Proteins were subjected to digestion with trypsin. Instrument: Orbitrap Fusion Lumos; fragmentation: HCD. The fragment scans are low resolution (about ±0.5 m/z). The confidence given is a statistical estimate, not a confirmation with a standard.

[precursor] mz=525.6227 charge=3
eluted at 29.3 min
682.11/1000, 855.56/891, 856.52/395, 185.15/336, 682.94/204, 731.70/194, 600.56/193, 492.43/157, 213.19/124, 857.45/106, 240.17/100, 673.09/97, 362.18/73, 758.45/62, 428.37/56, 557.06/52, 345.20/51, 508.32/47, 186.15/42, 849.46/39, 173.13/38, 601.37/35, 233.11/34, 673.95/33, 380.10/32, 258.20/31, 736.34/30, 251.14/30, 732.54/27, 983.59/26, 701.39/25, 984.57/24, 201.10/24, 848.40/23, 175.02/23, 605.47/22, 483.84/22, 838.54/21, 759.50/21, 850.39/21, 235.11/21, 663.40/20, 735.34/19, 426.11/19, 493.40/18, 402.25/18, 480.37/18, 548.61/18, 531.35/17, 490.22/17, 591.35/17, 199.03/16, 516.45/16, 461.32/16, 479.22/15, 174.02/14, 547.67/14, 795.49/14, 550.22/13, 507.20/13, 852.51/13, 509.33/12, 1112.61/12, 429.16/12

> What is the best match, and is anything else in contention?
IVYSEKPGGLENLR [confident, 99%]

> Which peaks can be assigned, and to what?
- y12^2, 682.11
- y8, 855.56
- y8 isotope, 856.52
- a2, 185.15
- y13^2, 731.70
- y11^2, 600.56
- y9^2, 492.43
- b2, 213.19
- y12-H2O^2, 673.09
- y7, 758.45
- y8^2, 428.37
- y10^2, 557.06
- y9, 983.59
- y6, 701.39
- y1, 175.02
- y7 isotope, 759.50

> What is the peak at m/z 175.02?
Peak m/z 175.02 -> y1: the last residue (R), charge 1+.

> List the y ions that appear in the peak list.
y1, y6, y7, y8, y9, y10, y11, y12 and y13.